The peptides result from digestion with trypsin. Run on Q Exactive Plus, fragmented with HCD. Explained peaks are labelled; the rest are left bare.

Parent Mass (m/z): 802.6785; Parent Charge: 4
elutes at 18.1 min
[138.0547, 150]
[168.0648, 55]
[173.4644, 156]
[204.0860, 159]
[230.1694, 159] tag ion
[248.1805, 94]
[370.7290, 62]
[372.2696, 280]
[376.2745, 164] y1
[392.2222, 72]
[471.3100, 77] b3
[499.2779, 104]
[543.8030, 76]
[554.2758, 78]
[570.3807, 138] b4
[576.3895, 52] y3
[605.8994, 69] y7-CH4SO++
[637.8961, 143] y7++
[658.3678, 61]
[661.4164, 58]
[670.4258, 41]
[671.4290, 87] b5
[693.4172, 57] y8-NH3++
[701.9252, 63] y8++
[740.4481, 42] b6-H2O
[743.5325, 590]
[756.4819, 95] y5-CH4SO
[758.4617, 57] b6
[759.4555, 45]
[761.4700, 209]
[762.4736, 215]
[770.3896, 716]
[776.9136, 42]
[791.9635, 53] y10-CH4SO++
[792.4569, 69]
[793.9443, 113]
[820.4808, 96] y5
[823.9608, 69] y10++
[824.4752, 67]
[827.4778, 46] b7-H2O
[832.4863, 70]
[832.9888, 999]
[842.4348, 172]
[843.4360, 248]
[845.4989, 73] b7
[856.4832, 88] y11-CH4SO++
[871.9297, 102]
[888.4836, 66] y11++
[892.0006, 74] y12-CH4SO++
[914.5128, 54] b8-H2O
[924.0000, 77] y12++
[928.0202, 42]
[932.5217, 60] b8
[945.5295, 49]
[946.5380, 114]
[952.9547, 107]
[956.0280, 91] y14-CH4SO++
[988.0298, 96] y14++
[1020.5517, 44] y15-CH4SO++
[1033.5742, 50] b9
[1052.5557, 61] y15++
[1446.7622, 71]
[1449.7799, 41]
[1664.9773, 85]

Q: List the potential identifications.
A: [TMT6plex]-AGLVTSSSTAEGAAEEDQPK[TMT6plex]PM[Oxidation]SLK[TMT6plex]
Conf.: 99%
Lower-ranked matches: nothing close